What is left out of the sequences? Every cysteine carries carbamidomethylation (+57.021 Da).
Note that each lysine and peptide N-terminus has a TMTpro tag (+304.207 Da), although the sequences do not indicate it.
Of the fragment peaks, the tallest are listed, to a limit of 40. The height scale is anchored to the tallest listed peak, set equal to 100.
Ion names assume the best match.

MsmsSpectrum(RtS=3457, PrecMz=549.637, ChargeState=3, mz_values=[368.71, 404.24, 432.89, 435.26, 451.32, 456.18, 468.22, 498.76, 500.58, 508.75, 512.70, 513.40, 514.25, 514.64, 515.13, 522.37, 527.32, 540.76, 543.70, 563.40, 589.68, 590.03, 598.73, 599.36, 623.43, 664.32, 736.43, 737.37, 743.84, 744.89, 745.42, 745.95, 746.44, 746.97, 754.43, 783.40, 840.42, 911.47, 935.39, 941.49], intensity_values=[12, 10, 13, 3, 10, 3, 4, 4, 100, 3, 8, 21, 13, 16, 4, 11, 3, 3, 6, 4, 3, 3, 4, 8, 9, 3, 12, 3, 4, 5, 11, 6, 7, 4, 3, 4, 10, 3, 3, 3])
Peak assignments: y1 at 451.32, y2 at 522.37, y3 at 623.43, y4 at 783.40, y5 at 840.42, y6 at 911.47, y6++ at 456.18, b2 at 599.36, b3 at 736.43, b3++ at 368.71, b4++ at 404.24, b5++ at 432.89, b6++ at 512.70, b7++ at 563.40, b3 isotope at 737.37
Assignment: FFHAGCTAK
Conf.: 0.99
Bond coverage: 7 of 8; Taxon: Streptomyces formicae; Observed mass: 1645.889 Da; Residues whose order the peaks leave open: F1-F2

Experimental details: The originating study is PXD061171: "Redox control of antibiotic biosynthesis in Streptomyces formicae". Sample species: Streptomyces formicae. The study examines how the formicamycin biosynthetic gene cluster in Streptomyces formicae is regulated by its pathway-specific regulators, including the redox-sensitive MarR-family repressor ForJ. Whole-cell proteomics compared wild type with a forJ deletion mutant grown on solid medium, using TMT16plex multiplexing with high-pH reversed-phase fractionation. Sample conditions: material: whole-cell biomass; medium: SFM agar; time: 5 days growth. Proteolysis was carried out with trypsin. Fragmentation: CID; instrument: Orbitrap Eclipse. Expect fragment mass errors of up to 0.5 m/z.